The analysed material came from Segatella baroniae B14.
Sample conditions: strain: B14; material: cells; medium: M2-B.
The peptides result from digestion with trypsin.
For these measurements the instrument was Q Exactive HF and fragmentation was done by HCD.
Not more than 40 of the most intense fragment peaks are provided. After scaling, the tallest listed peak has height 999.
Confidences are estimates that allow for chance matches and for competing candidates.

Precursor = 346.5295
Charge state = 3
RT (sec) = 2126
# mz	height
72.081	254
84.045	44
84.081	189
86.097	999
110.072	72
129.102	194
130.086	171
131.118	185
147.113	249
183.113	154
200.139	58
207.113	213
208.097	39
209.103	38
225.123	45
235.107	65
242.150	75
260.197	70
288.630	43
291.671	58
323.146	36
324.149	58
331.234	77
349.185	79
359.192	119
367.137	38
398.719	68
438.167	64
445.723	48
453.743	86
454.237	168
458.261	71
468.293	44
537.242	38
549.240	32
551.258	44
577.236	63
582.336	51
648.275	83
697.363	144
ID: LQVDNHALK, probability 0.99
Modified residues: none
Chemical formula: C45H76N14O14
Precursor mass error: +0.1 ppm
Explained intensity: 70%
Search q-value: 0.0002
Organism: Segatella baroniae
Neutral mass: 1036.567 Da
Order not fixed by the main ion series: L1-Q2
Marked peaks: 147.113 (y1), 260.197 (y2), 331.234 (y3), 468.293 (y4), 582.336 (y5), 291.671 (y5++), 697.363 (y6), 349.185 (y6++), 398.719 (y7++), 242.150 (b2), 129.102 (y1-H2O), 130.086 (y1-NH3), 453.743 (y8-H2O++), 454.237 (y8-NH3++), 225.123 (b2-NH3), 209.103 (int. HA), 323.146 (int. NHA), 367.137 (int. DNH), 72.081 (immonium V), 84.045 (immonium Q-NH3), 84.081 (immonium K-NH3), 86.097 (immonium L/I), 110.072 (immonium H)